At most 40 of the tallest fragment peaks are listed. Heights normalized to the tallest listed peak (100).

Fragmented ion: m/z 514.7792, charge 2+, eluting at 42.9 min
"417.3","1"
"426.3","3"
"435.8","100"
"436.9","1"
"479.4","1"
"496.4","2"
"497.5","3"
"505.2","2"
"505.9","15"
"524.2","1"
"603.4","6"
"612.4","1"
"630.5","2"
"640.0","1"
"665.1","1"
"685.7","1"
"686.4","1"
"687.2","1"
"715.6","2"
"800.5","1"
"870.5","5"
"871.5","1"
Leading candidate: ASPGLWIER
Confidence: 0.99
Formula: C47H73N13O13
Explained intensity: 85%
Cleavages seen: 3 of 8
Neutral mass: 1027.544 Da
Fragment assignments:
"417.3","1" [y_3]
"426.3","3" [b_5]
"435.8","100" [y_7^2]
"436.9","1" [unassigned]
"479.4","1" [unassigned]
"496.4","2" [unassigned]
"497.5","3" [unassigned]
"505.2","2" [unassigned]
"505.9","15" [prec-H2O^2]
"524.2","1" [unassigned]
"603.4","6" [y_4]
"612.4","1" [unassigned]
"630.5","2" [unassigned]
"640.0","1" [unassigned]
"665.1","1" [unassigned]
"685.7","1" [unassigned]
"686.4","1" [unassigned]
"687.2","1" [unassigned]
"715.6","2" [unassigned]
"800.5","1" [unassigned]
"870.5","5" [y_7]
"871.5","1" [y_7+i]

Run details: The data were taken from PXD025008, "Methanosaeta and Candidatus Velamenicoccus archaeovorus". Conditions of this sample: run type: fraction series; organism: Methanosaeta and Candidatus Velamenicoccus archaeovorus (enrichment culture); material: cells; medium: methanogenic medium with limonene as carbon source; fraction: gel slice 10. For digestion, trypsin was used. Tandem mass spectra were obtained on LTQ Orbitrap Velos by means of CID fragmentation. Fragment masses are of low resolution, good to about 0.5 m/z.